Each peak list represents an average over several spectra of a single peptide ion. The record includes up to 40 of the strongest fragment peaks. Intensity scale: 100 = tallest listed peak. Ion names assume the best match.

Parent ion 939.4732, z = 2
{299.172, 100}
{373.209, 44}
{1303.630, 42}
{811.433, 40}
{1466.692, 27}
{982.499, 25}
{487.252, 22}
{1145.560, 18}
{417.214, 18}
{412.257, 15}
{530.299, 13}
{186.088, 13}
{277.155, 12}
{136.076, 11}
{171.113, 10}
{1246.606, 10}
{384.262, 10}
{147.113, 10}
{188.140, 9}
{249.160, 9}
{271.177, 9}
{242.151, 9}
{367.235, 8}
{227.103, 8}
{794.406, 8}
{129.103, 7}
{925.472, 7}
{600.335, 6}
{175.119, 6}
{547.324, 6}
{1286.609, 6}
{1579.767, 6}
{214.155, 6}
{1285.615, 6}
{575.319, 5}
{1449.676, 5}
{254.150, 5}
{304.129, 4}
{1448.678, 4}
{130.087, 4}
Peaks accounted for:
299.17: b3
373.21: y3
1303.63: y12
811.43: y7
1466.69: y13
982.50: y9
487.25: y4
1145.56: y10
412.26: b4
186.09: int GQ
277.16: int LY
136.08: imm(Y)
171.11: b2
1246.61: y11
384.26: a4
147.11: y1
249.16: int LY-CO
271.18: a3
242.15: int QL
227.10: int PE
794.41: y7-NH3
129.10: y1-H2O
925.47: y8
600.34: y5
547.32: a5
1286.61: y12-NH3
1579.77: y14
214.16: int QL-CO
1285.62: y12-H2O
575.32: b5
1449.68: y13-NH3
1448.68: y13-H2O
130.09: y1-NH3
Assignment: LGQLYGTYGNPNLNPEK 99%
Modified residues: none
Molecular formula: C84H128N22O27
Cleavages seen: 13 of 16

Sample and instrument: Material from Escherichia coli was analysed. Fragmentation = HCD.